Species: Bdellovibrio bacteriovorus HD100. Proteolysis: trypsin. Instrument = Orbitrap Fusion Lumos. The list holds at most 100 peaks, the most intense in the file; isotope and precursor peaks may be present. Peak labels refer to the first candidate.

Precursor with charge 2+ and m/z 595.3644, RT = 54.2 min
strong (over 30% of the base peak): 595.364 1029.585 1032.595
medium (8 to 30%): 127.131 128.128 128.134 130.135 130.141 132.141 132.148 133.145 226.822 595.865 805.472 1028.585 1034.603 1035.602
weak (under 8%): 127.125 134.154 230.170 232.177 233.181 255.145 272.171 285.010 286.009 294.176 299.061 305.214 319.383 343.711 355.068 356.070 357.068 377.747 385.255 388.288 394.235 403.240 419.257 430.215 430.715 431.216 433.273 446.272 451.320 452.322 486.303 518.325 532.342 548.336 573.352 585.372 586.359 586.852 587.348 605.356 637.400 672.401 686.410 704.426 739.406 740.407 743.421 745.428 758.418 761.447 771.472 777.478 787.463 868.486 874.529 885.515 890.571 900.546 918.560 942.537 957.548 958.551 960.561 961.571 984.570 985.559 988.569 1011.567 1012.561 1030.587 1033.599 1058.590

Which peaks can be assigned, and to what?
m/z 595.364: precursor(2+)
m/z 132.141: reporter ion
m/z 133.145: reporter ion
m/z 132.148: reporter ion
m/z 130.141: reporter ion
m/z 595.865: precursor(2+) 13C
m/z 130.135: reporter ion
m/z 805.472: b5
m/z 127.131: reporter ion
m/z 128.128: reporter ion
m/z 128.134: reporter ion
m/z 134.154: reporter ion
m/z 255.145: y2-17
m/z 127.125: reporter ion
m/z 272.171: y2
m/z 787.463: b5-18
m/z 704.426: b4
m/z 605.356: b3
m/z 518.325: b2
m/z 419.257: b1
m/z 672.401: y6
m/z 771.472: y7
m/z 305.214: tag ion
m/z 918.560: b6
m/z 586.852: precursor-17(2+)
m/z 900.546: b6-18
m/z 385.255: y3
m/z 586.359: precursor-18(2+)
m/z 486.303: y4
m/z 585.372: y5
m/z 686.410: b4-18
m/z 777.478: a5

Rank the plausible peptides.
* (+304.21)-NVSVTIPR (prob. 99%)

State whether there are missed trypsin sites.
None present.

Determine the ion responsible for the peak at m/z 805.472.
That's b5 at m/z 805.472, in other words the first 5 residues (NVSVT), charge 1+.

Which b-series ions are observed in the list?
b1, b2, b3, b4, b5 and b6.